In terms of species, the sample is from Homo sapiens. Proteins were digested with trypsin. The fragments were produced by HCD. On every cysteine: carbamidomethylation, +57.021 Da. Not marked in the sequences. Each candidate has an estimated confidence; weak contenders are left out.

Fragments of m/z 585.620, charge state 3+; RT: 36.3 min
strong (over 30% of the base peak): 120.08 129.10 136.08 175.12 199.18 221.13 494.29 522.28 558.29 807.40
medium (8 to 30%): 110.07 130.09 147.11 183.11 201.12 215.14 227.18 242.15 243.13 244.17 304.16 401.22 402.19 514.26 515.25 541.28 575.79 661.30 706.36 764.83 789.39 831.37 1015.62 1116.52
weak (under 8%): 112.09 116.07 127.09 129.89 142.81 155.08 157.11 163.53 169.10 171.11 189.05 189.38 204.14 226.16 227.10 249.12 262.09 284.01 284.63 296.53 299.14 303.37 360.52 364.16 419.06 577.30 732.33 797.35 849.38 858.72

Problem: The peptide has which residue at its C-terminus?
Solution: Arginine, symbol R.

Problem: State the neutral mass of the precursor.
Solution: Neutral mass: 1753.838 Da; formula: (m/z − 1.00728) × 3.

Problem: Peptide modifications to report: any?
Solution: Reportable modification: yes; oxidation on M5.

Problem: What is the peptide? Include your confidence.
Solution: DREIM[+15.9949]TSVTFGTPER, probability 0.99

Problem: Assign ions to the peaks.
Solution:
  112.09 immonium R-NH3
  120.08 immonium F
  157.11 y1-H2O
  175.12 y1
  249.12 b4-NH3++
  304.16 y2
  401.22 y3
  514.26 b4
  541.28 y5-H2O
  661.30 b5
  706.36 y6
  789.39 y7-H2O
  807.40 y7
  831.37 b7-H2O
  849.38 b7